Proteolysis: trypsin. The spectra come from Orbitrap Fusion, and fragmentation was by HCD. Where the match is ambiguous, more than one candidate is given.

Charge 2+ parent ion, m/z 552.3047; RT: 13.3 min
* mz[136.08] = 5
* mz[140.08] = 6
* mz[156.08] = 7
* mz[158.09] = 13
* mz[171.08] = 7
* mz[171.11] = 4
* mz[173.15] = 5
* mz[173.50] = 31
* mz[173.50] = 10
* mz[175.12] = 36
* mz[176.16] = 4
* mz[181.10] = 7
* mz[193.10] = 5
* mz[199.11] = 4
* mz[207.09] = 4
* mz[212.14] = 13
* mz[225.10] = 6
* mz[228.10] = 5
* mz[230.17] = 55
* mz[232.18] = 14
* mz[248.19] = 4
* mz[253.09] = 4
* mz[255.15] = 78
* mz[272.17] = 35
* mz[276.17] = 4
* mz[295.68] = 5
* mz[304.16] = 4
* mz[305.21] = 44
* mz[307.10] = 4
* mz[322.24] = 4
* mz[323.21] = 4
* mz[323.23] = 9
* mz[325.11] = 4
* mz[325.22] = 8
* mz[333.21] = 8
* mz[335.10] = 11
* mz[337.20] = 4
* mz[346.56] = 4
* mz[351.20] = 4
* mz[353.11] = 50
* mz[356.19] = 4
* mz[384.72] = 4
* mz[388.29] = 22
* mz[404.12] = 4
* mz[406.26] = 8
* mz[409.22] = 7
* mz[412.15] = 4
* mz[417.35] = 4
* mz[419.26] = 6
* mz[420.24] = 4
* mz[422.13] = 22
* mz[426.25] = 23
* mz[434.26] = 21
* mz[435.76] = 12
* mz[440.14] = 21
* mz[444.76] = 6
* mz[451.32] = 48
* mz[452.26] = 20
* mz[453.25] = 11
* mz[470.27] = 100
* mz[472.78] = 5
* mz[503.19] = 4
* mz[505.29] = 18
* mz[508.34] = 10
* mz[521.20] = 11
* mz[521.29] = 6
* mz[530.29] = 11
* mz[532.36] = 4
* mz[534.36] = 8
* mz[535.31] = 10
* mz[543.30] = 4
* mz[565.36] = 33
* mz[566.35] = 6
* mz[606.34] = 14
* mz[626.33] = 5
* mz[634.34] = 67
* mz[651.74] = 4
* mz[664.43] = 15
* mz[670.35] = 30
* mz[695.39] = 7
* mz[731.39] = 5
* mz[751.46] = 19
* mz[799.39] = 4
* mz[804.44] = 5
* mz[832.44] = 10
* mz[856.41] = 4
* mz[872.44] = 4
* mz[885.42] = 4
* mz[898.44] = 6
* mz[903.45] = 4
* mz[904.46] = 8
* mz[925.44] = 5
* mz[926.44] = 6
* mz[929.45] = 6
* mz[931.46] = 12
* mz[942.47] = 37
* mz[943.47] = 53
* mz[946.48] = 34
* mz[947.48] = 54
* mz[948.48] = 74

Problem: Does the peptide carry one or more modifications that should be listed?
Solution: Yes. Present: a TMTpro tag on the N-terminus.

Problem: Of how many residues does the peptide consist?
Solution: Peptide length = 7 residues.

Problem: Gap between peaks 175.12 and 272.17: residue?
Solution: The two peaks differ by 97.05; this matches proline (P), residue mass 97.05.

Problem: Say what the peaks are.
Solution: 175.12: y1 +R | 272.17: y2 +P | 470.27: y4 +PT | 670.35: y6 +AE | 434.26: b1 +(tmtpro)-E | 505.29: b2 +A | 634.34: b3 +E | 731.39: b4 +P | 832.44: b5 +T | 158.09: y1-NH3 | 255.15: y2-NH3 | 356.19: y3-NH3 | 452.26: y4-H2O | 453.25: y4-NH3 | 406.26: a1 | 606.34: a3 | 804.44: a5 | 543.30: parent-H2O++ | 305.21: tag ion

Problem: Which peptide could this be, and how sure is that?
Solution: (tmtpro)-EAEPTPR [very likely, 95%]